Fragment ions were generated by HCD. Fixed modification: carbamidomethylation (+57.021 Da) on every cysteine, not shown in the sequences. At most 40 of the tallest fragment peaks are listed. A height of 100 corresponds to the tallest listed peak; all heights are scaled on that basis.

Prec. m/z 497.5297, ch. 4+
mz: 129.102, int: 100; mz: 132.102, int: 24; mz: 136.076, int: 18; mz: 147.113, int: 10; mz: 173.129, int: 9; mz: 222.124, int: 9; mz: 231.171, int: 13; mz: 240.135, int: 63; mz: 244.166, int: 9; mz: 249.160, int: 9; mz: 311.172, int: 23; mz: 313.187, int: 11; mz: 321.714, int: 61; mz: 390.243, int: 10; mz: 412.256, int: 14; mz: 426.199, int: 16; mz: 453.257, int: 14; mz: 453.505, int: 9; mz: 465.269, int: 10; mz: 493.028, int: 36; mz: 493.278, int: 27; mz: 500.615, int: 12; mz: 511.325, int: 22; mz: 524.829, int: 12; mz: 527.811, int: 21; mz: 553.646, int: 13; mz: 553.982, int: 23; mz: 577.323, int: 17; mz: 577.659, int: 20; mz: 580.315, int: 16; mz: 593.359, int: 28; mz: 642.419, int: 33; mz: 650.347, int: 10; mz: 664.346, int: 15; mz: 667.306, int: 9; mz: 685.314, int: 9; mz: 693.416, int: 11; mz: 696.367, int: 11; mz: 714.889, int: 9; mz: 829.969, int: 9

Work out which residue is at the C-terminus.
Residue: leucine or isoleucine (L/I).

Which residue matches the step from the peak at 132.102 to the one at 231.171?
Observed 99.069, residue mass 99.068, matched to valine (V).

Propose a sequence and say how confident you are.
EKAN(+0.98)GTTVHVGIHPSKVVI [secure, 99%]

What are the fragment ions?
132.102 (y1), 231.171 (y2), 240.135 (b2-H2O), 311.172 (b3-H2O), 313.187 (PSK internal), 321.714 (y6++), 390.243 (y7++), 412.256 (PSKV internal), 426.199 (b4-H2O), 465.269 (y18++++), 493.028 (prec-H2O++++), 493.278 (prec-NH3++++), 511.325 (PSKVV internal), 524.829 (y10++), 553.646 (y16+++), 553.982 (y16+++ M+1), 577.323 (y17+++), 577.659 (y17+++ M+1), 593.359 (y11++), 642.419 (y6), 664.346 (b13-H2O++), 685.314 (b7-H2O), 693.416 (y13++), 829.969 (y16++)